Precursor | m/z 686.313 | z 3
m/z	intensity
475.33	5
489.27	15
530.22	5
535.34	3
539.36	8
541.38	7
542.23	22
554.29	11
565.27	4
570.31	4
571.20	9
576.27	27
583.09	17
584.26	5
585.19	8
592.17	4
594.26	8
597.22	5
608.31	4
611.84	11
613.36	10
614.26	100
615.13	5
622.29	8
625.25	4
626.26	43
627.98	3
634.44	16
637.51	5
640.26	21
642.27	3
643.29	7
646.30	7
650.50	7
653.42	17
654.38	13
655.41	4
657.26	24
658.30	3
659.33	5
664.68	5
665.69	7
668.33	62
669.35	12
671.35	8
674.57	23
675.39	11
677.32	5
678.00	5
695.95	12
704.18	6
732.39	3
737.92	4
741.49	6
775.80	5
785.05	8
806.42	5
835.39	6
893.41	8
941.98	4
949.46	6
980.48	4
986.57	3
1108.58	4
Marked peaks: {"y(11)++": 626.26, "y(5)": 576.27, "y(6)-H2O": 657.26, "y(10)++": 583.09, "b(4)": 634.44, "y(4)": 489.27, "y(6)": 675.39, "b(10)++": 611.84, "b(7)": 893.41, "b(13)++": 785.05, "y(9)++": 539.36, "y(8)": 949.46, "y(7)": 835.39, "b(6)": 806.42, "y(8)++": 475.33, "b(16)++": 941.98, "b(8)": 980.48, "b(9)": 1108.58, "b(3)": 535.34}
Peptide matches:
  (tmt)-M(ox)ASVN(deam)GSSQNC(cam)VSGQER (95%)
PTMs: a TMT 6/10/11-plex tag on the N-terminus, oxidation on M1, deamidation on N5 and carbamidomethylation on C11; Calculated monoisotopic mass: 2055.9153 Da; Intensity explained: 32%; Protein match: Exportin-6 (XPO6, Q96QU8); Residues: 289-305; Taxon: Homo sapiens; Neutral mass: 2055.917 Da; Residues whose order the peaks leave open: M1-S3, N5-G6, G14-E16

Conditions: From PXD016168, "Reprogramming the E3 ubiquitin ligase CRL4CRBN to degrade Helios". Source species: Homo sapiens. Sample details: run type: fraction series; strain: Jurkat; material: cells; health: T-cell acute lymphoblastic leukemia cell line; time: 4 hours; tmt channels: vehicle (DMSO) x3, ALV1 1 µM, ALV2 1 µM; fraction: 23. The proteins underwent trypsin digestion. These are CID spectra acquired on Orbitrap Fusion Lumos. MS2 resolution: low (0.5 m/z tolerance).